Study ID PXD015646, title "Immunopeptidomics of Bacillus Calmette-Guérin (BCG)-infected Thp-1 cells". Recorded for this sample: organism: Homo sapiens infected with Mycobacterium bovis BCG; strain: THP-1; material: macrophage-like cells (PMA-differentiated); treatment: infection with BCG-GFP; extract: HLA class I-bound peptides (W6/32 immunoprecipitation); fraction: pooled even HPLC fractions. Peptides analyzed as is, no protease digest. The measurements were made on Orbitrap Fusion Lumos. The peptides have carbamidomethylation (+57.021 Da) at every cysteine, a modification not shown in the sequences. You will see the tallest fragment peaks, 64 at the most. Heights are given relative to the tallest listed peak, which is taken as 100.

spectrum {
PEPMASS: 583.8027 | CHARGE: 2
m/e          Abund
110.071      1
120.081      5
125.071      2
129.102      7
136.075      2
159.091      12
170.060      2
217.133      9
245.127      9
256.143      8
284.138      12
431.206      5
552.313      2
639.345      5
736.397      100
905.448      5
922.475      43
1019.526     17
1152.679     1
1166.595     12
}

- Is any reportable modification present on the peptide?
  Modifications to report: none.

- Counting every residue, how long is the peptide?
  The peptide is 9 residues long.

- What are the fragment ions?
  immonium F 120.081 | immonium Y 136.075 | immonium W 159.091 | a2 217.133 | b2 245.127 | internal-PW-28 256.143 | internal-PW 284.138 | b3 431.206 | y4 552.313 | y5 639.345 | y6 736.397 | y7-17 905.448 | y7 922.475 | y8 1019.526 | precursor 1166.595

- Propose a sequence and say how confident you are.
  1. FPWPSLRTY | firm